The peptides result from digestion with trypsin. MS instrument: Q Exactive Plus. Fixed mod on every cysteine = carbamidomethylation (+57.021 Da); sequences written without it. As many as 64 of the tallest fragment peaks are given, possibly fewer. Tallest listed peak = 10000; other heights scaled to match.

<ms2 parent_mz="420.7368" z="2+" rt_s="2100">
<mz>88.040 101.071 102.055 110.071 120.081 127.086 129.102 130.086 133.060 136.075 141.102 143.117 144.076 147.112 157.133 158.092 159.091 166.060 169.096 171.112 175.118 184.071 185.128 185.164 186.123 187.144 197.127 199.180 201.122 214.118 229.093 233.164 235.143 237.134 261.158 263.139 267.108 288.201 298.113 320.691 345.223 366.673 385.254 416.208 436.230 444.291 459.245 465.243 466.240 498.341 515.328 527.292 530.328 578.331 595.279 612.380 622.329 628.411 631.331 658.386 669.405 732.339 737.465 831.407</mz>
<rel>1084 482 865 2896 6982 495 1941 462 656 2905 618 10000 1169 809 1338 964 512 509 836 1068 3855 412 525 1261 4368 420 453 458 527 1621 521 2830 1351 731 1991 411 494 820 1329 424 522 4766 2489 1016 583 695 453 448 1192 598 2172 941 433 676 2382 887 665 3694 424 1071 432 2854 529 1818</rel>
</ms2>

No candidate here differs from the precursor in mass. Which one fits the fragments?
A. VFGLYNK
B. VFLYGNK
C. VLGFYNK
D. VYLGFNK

D

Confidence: very likely
Peak annotations:
120.081,imm F
129.102,y1-H2O
130.086,y1-NH3
136.075,imm Y
147.112,y1
235.143,a2
261.158,y2
263.139,b2
465.243,y4
578.331,y5